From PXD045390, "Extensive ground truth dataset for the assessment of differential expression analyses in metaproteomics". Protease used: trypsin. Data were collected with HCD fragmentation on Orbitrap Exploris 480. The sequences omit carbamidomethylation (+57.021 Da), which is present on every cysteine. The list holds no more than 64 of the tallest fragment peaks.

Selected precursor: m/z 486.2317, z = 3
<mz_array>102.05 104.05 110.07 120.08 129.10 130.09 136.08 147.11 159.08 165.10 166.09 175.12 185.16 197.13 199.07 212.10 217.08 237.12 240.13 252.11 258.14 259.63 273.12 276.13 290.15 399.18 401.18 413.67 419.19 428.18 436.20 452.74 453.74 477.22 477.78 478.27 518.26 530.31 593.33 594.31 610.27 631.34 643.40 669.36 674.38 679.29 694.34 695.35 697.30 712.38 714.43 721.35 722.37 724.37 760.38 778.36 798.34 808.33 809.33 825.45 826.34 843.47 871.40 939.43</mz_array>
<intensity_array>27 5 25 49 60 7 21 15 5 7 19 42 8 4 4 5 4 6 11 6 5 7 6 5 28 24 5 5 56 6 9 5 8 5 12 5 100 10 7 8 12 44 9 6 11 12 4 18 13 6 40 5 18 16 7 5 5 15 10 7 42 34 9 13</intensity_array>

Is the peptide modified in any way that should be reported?
No.

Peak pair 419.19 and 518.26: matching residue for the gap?
The separation is 99.07, consistent with valine (V) at residue mass 99.07.

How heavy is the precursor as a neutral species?
1455.673 Da, which is the difference m/z − 1.00728 multiplied by 3.

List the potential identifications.
* FNHPNSEIVEDR 99%

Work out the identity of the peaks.
102.05 imm. E
110.07 imm. H
120.08 imm. F
175.12 y1
199.07 int. SE-H2O
212.10 int. PN
217.08 int. SE
252.11 int. NH
259.63 y4^2
273.12 y2-NH3
290.15 y2
399.18 b3
401.18 y3-H2O
413.67 b7^2
419.19 y3
428.18 int. PNSE
518.26 y4
610.27 b5
631.34 y5
679.29 b6-H2O
697.30 b6
760.38 y6
808.33 b7-H2O
809.33 b7-NH3
826.34 b7
939.43 b8

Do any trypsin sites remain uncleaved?
None present.

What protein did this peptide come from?
Cystathionine gamma synathase/methionine gamma lyase (pRL120373, Q1M487, Rhizobium johnstonii), residues 80 to 91 (shared; other genes: 17).

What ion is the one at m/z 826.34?
m/z 826.34 is due to b7, that is, the first 7 residues (FNHPNSE), charge 1+.

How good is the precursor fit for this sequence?
Since the calculated m/z is 486.2320, the error works out to -0.7 ppm.